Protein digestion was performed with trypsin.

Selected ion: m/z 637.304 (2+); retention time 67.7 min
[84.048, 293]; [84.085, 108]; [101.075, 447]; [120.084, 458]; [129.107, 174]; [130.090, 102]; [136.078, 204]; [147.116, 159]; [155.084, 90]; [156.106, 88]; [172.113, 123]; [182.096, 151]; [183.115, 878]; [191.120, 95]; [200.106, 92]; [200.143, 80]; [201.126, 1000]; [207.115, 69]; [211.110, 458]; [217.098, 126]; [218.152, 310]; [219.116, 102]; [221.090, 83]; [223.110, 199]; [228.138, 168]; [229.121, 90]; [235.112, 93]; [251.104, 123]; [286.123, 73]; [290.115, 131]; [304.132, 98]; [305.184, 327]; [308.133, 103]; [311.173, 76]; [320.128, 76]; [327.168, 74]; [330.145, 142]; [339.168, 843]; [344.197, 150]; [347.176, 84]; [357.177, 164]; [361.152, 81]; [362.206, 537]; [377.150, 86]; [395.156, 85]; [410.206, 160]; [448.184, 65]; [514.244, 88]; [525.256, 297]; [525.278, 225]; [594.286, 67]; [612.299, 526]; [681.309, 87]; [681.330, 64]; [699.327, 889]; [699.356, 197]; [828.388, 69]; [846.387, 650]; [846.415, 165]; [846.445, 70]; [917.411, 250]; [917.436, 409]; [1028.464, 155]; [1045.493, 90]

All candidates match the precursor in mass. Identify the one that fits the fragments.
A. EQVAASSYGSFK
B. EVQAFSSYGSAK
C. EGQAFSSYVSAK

B, which is EVQAFSSYGSAK. b and y ion matches: 3 for A, 11 for B and 2 for C.

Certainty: 0.99
Identified fragments: a2 = 201.126; y7 = 699.327; b3-18 = 339.168; y8 = 846.387; y4 = 362.206; y6 = 612.299; b2-18 = 211.110; y9 = 917.436; y3 = 305.184; y2 = 218.152; y5 = 525.256; immonium Y = 136.078; b3 = 357.177; b4-18 = 410.206; y10-17 = 1028.464; y4-18 = 344.197; int SY = 251.104; b2 = 229.121; y10 = 1045.493; y10-18^2 = 514.244; int SSYG = 395.156; int YG = 221.090; y8-18 = 828.388; y6-18 = 594.286; y7-18 = 681.330